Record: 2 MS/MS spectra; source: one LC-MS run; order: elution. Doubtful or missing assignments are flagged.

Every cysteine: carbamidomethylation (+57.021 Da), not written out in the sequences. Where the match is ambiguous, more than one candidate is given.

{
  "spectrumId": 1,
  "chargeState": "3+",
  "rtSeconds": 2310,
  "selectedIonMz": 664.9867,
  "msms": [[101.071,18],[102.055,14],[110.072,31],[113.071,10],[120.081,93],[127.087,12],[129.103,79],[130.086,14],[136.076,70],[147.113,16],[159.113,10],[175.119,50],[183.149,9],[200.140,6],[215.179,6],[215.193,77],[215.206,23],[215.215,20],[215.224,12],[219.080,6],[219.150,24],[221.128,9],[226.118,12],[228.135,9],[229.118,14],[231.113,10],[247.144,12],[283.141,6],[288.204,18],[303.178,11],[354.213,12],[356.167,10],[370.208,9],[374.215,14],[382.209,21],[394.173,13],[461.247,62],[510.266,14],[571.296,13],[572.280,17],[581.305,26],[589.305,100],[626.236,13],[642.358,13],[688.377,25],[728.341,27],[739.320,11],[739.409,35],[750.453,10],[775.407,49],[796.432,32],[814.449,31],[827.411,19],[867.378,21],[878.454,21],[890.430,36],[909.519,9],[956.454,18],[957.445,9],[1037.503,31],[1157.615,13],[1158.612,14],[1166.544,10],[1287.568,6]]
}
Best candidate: KN[Ammonia-loss]GVQAM[Oxidation]VEFDSVQSAQR (tentative); else KNGVQ[Ammonia-loss]AM[Oxidation]VEFDSVQSAQR (speculative)
Identified fragments, taking the likeliest candidate: 101.071 is imm Q, 102.055 is imm E, 120.081 is imm F, 175.119 is y1, 200.140 is int. VQ-28, 219.080 is int. AM[Oxidation], 226.118 is b2, 228.135 is int. VQ, 229.118 is int. VE, 283.141 is b3, 303.178 is y2, 354.213 is a4, 374.215 is y3, 382.209 is b4, 461.247 is y4, 510.266 is b5, 571.296 is y5-18, 572.280 is y5-17, 581.305 is b6, 589.305 is y5, 688.377 is y6, 728.341 is b7, 775.407 is y7, 827.411 is b8, 890.430 is y8, 956.454 is b9, 1037.503 is y9, 1166.544 is y10, 1287.568 is b12-18

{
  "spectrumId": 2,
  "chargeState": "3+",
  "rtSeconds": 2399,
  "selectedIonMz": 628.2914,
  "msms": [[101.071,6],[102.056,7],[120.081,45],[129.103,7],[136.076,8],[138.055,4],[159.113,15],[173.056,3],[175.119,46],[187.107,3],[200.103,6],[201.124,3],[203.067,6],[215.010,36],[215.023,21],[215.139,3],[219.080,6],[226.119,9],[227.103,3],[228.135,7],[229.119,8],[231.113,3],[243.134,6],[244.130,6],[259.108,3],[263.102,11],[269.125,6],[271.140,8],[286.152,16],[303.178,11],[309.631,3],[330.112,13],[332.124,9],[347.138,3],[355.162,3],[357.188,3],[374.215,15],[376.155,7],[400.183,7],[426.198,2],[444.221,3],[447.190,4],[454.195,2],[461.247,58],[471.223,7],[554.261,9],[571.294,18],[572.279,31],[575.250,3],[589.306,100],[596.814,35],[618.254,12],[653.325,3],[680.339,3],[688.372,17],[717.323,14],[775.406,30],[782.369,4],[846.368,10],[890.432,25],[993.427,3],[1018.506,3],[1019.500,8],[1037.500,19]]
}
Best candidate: N[Deamidated]GVQAM[Oxidation]VEFDSVQSAQR (good)
Residues the ladder does not order: N1-G2, V3-Q4
Identified fragments: 101.071 is imm Q, 102.056 is imm E, 120.081 is imm F, 159.113 is int. SV-28, 173.056 is b2, 175.119 is y1, 187.107 is int. SV, 200.103 is int. QA, 201.124 is int. VE-28, 203.067 is int. DS, 219.080 is int. AM[Oxidation], 228.135 is int. VQ, 229.119 is int. VE, 244.130 is a3, 263.102 is int. FD, 286.152 is y2-17, 303.178 is y2, 347.138 is int. QAM[Oxidation], 357.188 is y3-17, 374.215 is y3, 376.155 is int. M[Oxidation]VE, 400.183 is b4, 444.221 is y4-17, 447.190 is int. AM[Oxidation]VE, 454.195 is b5-17, 461.247 is y4, 471.223 is b5, 554.261 is b6-64, 571.294 is y5-18, 572.279 is y5-17, 589.306 is y5, 618.254 is b6, 653.325 is b7-64, 688.372 is y6, 717.323 is b7, 775.406 is y7, 782.369 is b8-64, 846.368 is b8, 890.432 is y8, 993.427 is b9, 1019.500 is y9-18, 1037.500 is y9

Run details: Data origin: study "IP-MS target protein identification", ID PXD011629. Proteins were cut into peptides with trypsin. Frag. method: HCD.